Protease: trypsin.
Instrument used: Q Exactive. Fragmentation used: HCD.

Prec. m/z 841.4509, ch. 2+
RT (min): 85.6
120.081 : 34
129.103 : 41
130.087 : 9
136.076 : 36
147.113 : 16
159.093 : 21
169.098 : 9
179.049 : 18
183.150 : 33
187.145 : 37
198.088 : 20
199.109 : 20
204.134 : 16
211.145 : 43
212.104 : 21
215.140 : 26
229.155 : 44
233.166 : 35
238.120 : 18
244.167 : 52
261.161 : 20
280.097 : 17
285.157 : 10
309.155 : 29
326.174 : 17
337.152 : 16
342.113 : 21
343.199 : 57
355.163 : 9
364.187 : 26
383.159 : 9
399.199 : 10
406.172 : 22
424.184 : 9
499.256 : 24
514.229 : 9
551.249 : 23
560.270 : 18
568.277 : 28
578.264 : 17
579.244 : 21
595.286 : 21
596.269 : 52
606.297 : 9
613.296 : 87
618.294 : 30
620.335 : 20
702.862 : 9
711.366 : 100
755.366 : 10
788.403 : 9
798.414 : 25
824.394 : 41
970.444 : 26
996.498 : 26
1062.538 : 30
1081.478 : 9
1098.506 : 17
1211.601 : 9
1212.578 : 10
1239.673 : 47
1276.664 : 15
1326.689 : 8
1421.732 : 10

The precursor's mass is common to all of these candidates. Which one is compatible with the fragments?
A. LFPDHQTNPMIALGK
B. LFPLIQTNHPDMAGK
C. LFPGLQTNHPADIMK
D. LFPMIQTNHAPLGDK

B, LFPLIQTNHPDMAGK.

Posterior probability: 99%
Ion assignments: 147.113: y1, 204.134: y2, 618.294: y6, 970.444: y9, 1098.506: y10, 1211.601: y11, 606.297: y11^2+, 1421.732: y13, 711.366: y13^2+, 261.161: b2, 1276.664: b11, 129.103: y1-H2O, 130.087: y1-NH3, 1081.478: y10-NH3, 702.862: y13-NH3^2+, 233.166: a2, 343.199: internal IQT, 120.081: Imm-F